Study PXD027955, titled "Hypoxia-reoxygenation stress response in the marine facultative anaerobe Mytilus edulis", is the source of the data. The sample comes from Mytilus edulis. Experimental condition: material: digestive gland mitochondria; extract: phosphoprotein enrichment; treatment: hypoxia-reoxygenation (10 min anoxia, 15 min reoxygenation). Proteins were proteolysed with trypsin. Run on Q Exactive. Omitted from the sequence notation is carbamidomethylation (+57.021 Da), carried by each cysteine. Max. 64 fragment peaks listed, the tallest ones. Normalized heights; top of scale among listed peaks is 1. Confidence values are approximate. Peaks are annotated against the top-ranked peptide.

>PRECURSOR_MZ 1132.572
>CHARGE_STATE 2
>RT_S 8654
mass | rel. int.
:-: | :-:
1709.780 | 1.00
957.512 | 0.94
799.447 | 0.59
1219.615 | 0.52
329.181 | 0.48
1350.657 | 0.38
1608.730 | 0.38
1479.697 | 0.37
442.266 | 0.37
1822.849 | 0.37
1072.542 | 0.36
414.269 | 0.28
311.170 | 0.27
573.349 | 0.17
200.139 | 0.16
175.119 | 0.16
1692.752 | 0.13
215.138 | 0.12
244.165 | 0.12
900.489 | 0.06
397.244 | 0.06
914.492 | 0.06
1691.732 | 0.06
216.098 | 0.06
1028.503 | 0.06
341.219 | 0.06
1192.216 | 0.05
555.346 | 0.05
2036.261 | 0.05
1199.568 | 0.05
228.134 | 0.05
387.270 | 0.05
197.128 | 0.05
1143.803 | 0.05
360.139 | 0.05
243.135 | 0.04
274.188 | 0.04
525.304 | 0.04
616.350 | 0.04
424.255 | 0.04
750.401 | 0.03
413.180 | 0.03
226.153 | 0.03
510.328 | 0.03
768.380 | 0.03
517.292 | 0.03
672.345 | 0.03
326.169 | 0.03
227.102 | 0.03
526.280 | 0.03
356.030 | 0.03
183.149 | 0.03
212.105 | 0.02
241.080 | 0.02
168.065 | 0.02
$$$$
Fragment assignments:
- 175.119: y1
- 197.128: b2-H2O
- 200.139: NI-CO internal
- 215.138: b2
- 216.098: TN internal
- 227.102: PE internal
- 228.134: NI internal
- 274.188: y2
- 311.170: b3-H2O
- 329.181: b3
- 341.219: NII internal
- 360.139: TEE internal
- 387.270: y3
- 413.180: PEW internal
- 414.269: a4
- 424.255: b4-H2O
- 442.266: b4
- 555.346: b5
- 573.349: y4
- 799.447: y6
- 900.489: y7
- 914.492: b8
- 957.512: y8
- 1028.503: b9-NH3
- 1072.542: y9
- 1219.615: y10
- 1350.657: y11
- 1479.697: y12
- 1608.730: y13
- 1692.752: y14-NH3
- 1709.780: y14
- 1822.849: y15
Top candidate: LTNIITEEMFDGTPEWIVR
Match probability: 99%
Formula: C102H158N24O32S
Intensity explained: 89%
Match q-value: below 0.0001
Organism: Mytilus edulis